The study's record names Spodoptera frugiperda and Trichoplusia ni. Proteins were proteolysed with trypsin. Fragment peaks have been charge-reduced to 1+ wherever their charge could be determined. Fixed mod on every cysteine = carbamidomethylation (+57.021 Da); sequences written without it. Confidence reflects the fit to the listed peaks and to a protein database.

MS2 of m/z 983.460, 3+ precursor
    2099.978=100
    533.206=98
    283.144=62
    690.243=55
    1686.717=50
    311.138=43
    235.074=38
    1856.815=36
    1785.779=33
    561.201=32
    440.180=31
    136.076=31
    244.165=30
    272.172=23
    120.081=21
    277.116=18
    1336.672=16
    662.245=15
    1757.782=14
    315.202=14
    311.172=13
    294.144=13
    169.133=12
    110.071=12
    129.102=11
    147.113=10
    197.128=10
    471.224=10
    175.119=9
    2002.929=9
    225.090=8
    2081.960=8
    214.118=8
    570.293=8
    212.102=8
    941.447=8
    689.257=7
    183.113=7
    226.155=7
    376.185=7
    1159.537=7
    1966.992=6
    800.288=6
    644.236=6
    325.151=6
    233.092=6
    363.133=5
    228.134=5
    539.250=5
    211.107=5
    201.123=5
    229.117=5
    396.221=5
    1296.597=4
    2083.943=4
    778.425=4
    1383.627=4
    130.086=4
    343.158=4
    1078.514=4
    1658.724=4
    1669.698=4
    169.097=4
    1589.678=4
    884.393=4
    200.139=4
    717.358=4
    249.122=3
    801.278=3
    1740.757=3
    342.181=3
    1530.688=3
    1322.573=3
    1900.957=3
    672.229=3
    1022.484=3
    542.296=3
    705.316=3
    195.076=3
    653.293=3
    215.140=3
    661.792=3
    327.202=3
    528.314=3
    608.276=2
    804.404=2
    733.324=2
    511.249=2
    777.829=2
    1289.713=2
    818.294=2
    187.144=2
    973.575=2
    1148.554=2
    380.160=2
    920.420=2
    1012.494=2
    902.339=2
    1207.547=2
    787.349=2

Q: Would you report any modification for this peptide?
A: None to report.

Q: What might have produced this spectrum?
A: YFEVNPVPPFEVFSHHEDSYNVAPK
ID confidence: 0.90

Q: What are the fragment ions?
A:
y1 147.113
y2 244.165
y3 315.202
y5 528.314
y9 1022.484
y10 1159.537
y11 1296.597
y12 1383.627
y13 1530.688
y17 2002.929
y18 2099.978
y20++ 1148.554
b2 311.138
b3 440.180
b4 539.250
b5 653.293
y1-H2O 129.102
y1-NH3 130.086
y2-H2O 226.155
y18-H2O 2081.960
b6-NH3 733.324
a2 283.144
internal-VNP 311.172
internal-EVN-H2O 325.151
internal-PPF 342.181
internal-EVN 343.158
internal-FEV 376.185
internal-PPFE 471.224
internal-PPFEV 570.293
internal-PPFEVF 717.358
imm. H 110.071
imm. F 120.081
imm. Y 136.076